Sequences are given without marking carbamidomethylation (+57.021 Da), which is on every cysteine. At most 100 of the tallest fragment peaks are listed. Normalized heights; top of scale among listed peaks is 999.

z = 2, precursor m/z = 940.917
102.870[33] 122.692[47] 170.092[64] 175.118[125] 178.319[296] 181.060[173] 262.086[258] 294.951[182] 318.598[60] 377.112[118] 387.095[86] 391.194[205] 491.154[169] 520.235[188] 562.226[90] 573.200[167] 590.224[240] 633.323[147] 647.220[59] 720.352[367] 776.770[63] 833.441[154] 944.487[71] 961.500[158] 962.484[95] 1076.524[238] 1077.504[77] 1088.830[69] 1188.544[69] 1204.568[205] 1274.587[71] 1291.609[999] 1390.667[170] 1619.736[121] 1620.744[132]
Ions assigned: 1291.609 (y11) | 720.352 (y6) | 262.086 (b2) | 590.224 (b5) | 1076.524 (y9) | 1204.568 (y10) | 391.194 (y3) | 520.235 (y4) | 1390.667 (y12) | 491.154 (b4) | 573.200 (b5-NH3) | 961.500 (y8) | 833.441 (y7) | 633.323 (y5) | 1620.744 (y14 13C) | 175.118 (y1) | 1619.736 (y14) | 377.112 (b3) | 562.226 (a5) | 1274.587 (y11-NH3)
Candidates:
- NM[Oxidation]DNVSQDQLSLESER: 99%
Modified residues: oxidation on M2
Share of listed intensity explained: 75%
Residues the ladder does not order: N1-M2, S14-E15

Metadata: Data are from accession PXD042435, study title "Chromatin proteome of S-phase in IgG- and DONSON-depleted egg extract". Organism of origin: Xenopus laevis. Sample conditions: material: egg extract replicating chromatin; fraction: band 04. Protein cleavage by trypsin. Spectra were acquired on Orbitrap Fusion Lumos.